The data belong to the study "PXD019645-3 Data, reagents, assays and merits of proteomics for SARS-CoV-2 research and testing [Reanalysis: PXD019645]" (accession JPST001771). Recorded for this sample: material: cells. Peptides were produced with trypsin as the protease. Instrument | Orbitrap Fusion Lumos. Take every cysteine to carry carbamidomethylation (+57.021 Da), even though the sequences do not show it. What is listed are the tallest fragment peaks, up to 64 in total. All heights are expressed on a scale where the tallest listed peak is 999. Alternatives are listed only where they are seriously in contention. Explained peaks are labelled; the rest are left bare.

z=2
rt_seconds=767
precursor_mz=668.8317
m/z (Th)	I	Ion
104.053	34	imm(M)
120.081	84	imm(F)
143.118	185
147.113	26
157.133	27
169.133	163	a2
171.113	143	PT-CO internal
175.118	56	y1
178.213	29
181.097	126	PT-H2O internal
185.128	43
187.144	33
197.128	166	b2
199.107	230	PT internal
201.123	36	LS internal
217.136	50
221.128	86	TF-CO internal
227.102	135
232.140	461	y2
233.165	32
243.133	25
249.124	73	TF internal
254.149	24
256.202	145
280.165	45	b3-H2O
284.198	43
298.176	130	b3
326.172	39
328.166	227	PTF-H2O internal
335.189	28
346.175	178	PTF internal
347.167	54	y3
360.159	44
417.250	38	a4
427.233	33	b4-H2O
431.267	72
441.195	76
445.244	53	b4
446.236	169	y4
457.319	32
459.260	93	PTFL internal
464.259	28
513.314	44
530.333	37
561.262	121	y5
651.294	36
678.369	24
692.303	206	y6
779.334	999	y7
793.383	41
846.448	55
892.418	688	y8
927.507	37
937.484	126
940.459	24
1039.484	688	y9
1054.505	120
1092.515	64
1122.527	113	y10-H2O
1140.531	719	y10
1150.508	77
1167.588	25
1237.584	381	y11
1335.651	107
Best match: VPTFLSMDVDGR (confident, 99%)
Modified residues: none | Chemical formula: C58H93N15O19S | Precursor error: -0.3 ppm | Explained intensity: 77% | Neutral mass: 1335.649 Da